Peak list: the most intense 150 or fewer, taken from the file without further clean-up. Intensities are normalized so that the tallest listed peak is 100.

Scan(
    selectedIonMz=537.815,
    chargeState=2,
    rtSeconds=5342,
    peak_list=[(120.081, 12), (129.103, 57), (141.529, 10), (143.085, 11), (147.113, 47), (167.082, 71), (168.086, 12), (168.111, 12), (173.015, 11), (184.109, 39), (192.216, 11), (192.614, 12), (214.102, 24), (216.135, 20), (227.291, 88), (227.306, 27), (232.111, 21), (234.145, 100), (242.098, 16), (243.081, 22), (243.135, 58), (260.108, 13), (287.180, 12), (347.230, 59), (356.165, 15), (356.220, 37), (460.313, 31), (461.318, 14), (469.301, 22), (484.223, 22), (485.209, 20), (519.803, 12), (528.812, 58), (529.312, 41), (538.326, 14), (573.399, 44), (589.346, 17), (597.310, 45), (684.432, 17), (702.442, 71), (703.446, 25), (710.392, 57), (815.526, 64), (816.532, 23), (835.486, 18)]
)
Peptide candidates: {"QMLELLLSK": "99%"}
Theoretical neutral mass: 1073.6155 Da
Cleavages seen: 7 of 8
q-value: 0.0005
Labelled peaks: y2+ at 234.145; y6+ at 702.442; y7+ at 815.526; y3+ at 347.230; precursor-H2O++ at 528.812; internal LE at 243.135; y1-H2O+ at 129.103; b6-H2O+ at 710.392; y1+ at 147.113; b5-H2O+ at 597.310; y5+ at 573.399; precursor-H2O++ 13C at 529.312; internal LEL at 356.220; y4+ at 460.313; y6+ 13C at 703.446; y7+ 13C at 816.532; internal LELL at 469.301; b4-H2O+ at 484.223; b2-NH3+ at 243.081; a2+ at 232.111; y2-H2O+ at 216.135; b4-NH3+ at 485.209; y6-H2O+ at 684.432; b2-H2O+ at 242.098; b3-NH3+ at 356.165; y4+ 13C at 461.318; b2+ at 260.108

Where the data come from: Origin (species): Arabidopsis thaliana. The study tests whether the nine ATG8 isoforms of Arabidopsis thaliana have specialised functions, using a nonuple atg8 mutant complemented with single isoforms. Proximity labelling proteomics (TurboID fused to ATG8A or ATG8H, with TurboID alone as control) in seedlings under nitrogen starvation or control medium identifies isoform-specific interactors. Sample conditions: strain: Col-0; material: seedlings, 7-day-old; extract: streptavidin pull-down of biotinylated proteins, on-bead trypsin digest. Cleaved with trypsin. Which instrument and fragmentation? Orbitrap Exploris 480 and HCD.